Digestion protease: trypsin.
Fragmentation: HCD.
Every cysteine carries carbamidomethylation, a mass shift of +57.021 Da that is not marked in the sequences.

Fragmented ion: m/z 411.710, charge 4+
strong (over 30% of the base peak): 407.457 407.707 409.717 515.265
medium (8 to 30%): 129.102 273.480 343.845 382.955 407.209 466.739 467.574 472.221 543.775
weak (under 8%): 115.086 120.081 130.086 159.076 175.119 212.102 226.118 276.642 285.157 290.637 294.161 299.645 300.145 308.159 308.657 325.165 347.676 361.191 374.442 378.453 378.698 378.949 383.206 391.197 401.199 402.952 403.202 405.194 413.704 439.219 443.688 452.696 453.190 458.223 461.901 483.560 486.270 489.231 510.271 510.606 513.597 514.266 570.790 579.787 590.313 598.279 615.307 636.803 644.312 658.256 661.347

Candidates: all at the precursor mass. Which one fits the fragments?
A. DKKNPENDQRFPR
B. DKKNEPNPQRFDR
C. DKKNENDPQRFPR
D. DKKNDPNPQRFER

B fits best. Matched b and y ions by option: 11 for A, 15 for B, 11 for C and 7 for D.

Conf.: secure
Marked peaks: 120.081 F immonium; 175.119 y(1); 212.102 internal PN; 226.118 b(2)-H2O; 273.480 y(6)+++; 299.645 b(5)-NH3++; 308.159 b(5)++; 343.845 y(8)+++; 347.676 b(6)-H2O++; 361.191 y(5)++; 382.955 y(12)++++; 383.206 y(12)++++ iso1; 401.199 y(6)-NH3++; 405.194 b(7)-NH3++; 407.209 p-H2O++++; 407.457 p-NH3++++; 407.707 p-NH3++++ iso1; 409.717 y(6)++; 413.704 b(7)++; 458.223 y(7)-NH3++; 466.739 y(7)++; 467.574 y(11)+++; 486.270 b(4); 510.271 y(12)+++; 515.265 y(8)++; 579.787 y(9)++; 598.279 b(5)-NH3; 615.307 b(5); 636.803 y(10)++; 644.312 internal PQRFD